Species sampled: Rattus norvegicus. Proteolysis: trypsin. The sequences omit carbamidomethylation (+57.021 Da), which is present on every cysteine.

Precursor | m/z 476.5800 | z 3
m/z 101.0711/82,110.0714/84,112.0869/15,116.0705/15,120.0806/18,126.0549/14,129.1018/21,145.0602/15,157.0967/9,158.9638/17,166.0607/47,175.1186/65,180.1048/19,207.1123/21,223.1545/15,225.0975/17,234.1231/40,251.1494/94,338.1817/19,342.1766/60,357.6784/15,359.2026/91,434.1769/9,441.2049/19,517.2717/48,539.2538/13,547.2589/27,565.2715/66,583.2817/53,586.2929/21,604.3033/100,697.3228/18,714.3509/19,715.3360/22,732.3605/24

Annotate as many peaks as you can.
ion	m/z
immonium Q	101.0711
immonium H	110.0714
immonium R-NH3	112.0869
internal SG	145.0602
y1	175.1186
y3++	180.1048
a2	223.1545
internal HS	225.0975
b2	251.1494
b3	338.1817
y3-NH3	342.1766
y7-H2O++	357.6784
y3	359.2026
y5	517.2717
b6-H2O	565.2715
b6	583.2817
y6-H2O	586.2929
y6	604.3033
y7-H2O	714.3509
y7-NH3	715.3360
y7	732.3605

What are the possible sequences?
IHSGSTLQSGTPSR
Confidence: almost certain

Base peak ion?
m/z 604.3033 is labelled y6, which refers to the last 6 residues (SGTPSR), charge 1+.

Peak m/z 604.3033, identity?
Ion y6 is the peak at m/z 604.3033: the last 6 residues (SGTPSR), charge 1+.

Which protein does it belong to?
Ig-like domain-containing protein (ENSRNOG00000065855, A0A0G2JW41), residues 48 to 61.